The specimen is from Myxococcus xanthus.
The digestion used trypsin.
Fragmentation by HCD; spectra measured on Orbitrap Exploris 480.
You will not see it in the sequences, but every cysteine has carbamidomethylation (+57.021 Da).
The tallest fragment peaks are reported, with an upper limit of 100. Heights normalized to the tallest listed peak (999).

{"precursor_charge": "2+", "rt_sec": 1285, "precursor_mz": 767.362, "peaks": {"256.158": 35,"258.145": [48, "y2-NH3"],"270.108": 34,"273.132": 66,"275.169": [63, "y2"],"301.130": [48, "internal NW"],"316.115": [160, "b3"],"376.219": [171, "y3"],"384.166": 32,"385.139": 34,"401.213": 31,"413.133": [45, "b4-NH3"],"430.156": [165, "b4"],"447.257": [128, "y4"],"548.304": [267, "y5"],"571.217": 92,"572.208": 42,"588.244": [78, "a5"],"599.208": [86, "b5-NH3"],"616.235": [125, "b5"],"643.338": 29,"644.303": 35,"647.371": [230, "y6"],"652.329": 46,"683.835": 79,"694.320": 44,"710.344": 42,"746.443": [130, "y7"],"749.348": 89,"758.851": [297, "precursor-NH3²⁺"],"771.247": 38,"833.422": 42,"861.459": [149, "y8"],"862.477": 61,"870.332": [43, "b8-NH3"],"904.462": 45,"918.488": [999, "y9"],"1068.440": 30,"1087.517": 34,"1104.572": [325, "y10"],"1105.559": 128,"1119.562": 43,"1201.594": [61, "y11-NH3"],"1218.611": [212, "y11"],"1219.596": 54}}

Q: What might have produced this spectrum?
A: DAENWGDVVTATQK
Confidence in the match: 0.99

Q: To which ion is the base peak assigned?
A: It is y9 at m/z 918.488: the last 9 residues (GDVVTATQK), charge 1+.

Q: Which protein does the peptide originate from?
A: Lipoprotein (HNV28_34015, A0A7Y4IQ32), residues 356 to 369.

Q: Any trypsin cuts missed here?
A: None present.

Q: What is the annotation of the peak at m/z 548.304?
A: m/z 548.304: y5, the last 5 residues (TATQK), charge 1+.